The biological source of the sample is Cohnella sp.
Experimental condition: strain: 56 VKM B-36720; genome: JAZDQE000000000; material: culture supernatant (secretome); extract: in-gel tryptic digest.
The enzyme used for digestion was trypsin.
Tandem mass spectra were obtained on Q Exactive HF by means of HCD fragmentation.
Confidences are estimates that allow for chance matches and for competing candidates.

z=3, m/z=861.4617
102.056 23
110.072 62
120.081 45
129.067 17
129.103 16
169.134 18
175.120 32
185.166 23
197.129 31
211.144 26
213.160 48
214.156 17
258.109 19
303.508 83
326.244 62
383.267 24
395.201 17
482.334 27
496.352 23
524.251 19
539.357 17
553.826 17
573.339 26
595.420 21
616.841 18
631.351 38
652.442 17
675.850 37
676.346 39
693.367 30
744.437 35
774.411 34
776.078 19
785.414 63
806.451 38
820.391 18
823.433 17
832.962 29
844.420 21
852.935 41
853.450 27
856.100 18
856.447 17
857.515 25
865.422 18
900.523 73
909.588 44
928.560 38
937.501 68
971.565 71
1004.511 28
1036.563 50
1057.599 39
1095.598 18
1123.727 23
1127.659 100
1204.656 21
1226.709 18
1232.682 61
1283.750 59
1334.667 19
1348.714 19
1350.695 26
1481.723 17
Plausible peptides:
1. ASVHELLDKLEDPVVMLNQYIR: 90%
PTMs: none; Formula: C115H188N30O35S; Share of listed intensity explained: 26%; Neutral mass: 2581.363 Da
What each peak is: 102.056 -> imm E, 110.072 -> imm H, 175.120 -> y1, 395.201 -> b4, 524.251 -> b5, 616.841 -> y10 2+, 675.850 -> b12 2+, 676.346 -> y5-NH3, 693.367 -> y5, 806.451 -> y6, 823.433 -> b15 2+, 937.501 -> y7, 1036.563 -> y8, 1232.682 -> y10, 1350.695 -> b12